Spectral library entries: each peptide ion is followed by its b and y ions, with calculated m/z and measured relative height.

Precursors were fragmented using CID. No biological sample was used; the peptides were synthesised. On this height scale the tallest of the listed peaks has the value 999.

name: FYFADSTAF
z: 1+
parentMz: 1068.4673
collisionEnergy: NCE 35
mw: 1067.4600
mzs: [311.139,458.207,529.245,540.230,611.267,644.271,731.304,758.336,832.351,903.388,921.399]
intensities: [10,10,50,10,90,170,70,90,220,999,30]
label: ["b2","b3","b4","y5","y6","b5","b6","y7","b7","b8","y8"]

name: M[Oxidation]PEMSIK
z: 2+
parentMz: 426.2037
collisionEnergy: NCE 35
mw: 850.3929
mzs: [147.113,245.095,260.197,304.160,347.229,374.138,478.269,505.179,592.211,607.312,704.365,705.295]
intensities: [500,250,300,50,649,200,350,100,150,799,999,599]
label: ["y1","b2","y2","y5^2","y3","b3","y4","b4","b5","y5","y6","b6"]

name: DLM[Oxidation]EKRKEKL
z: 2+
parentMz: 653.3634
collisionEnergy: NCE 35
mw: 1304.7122
mzs: [229.118,260.197,376.154,389.239,401.269,459.247,465.790,505.196,517.334,523.769,539.308,587.816,595.850,673.436,789.392,801.531,917.487,930.573,1046.530,1077.609]
intensities: [20,80,30,30,60,20,30,20,20,30,210,999,729,90,20,90,70,40,60,20]
label: ["b2","y2","b3","y3","y6^2","b7^2","y7^2","b4","y4","b8^2","y8^2","b9^2","y9^2","y5","b6","y6","b7","y7","b8","y8"]

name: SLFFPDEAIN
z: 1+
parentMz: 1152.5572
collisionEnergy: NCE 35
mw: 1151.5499
mzs: [348.192,446.225,495.260,658.304,707.340,805.373,836.383,907.420,952.441,1020.504]
intensities: [30,20,20,959,110,569,220,579,300,999]
label: ["b3","y4","b4","y6","b6","y7","b7","b8","y8","b9"]

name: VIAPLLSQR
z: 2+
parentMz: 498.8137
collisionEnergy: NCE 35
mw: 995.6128
mzs: [213.160,284.197,303.178,357.219,390.210,392.737,449.279,503.294,607.418,616.378,694.450,713.430,784.468]
intensities: [400,390,20,360,100,729,20,30,70,30,10,999,799]
label: ["b2","b3","y2","y6^2","y3","y7^2","y8^2","y4","b6","y5","b7","y6","y7"]

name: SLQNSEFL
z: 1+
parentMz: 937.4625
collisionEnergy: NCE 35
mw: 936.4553
mzs: [329.182,408.213,443.225,495.245,530.257,609.288,659.299,737.346,806.368]
intensities: [20,10,90,80,150,100,629,240,999]
label: ["b3","y3","b4","y4","b5","y5","b6","y6","b7"]